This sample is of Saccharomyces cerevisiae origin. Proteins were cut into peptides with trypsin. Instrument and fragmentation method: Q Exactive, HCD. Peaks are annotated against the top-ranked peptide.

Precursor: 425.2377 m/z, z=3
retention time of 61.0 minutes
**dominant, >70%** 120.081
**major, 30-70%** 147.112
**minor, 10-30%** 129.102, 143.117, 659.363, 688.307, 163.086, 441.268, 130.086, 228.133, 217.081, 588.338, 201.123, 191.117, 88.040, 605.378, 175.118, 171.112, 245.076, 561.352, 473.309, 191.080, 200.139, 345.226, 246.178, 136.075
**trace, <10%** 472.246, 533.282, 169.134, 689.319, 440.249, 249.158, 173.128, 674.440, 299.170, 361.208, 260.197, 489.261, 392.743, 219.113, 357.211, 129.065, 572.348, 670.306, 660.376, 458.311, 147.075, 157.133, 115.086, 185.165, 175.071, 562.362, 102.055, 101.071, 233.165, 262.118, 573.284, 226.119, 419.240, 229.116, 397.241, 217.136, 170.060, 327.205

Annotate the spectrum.
147.112 y1 +K | 246.178 y2 +V | 473.309 y4 +NL | 357.211 b3 +KDL | 573.284 b5 +TD | 688.307 b6 +D | 129.102 y1-H2O | 130.086 y1-NH3 | 226.119 b2-H2O | 440.249 b4-H2O | 670.306 b6-H2O | 419.240 parent-H2O^3+ | 88.040 imm. D

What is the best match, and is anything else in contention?
KDLTDDINLVK
Assignment confidence: 0.99
Competing matches: none found

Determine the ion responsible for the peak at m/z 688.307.
The annotation at m/z 688.307 is b6, which stands for the first 6 residues (KDLTDD), charge 1+.

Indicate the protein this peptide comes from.
Protein MSS51, mitochondrial (MSS51, P32335), residues 372 to 382.

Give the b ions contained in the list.
b3, b5 and b6.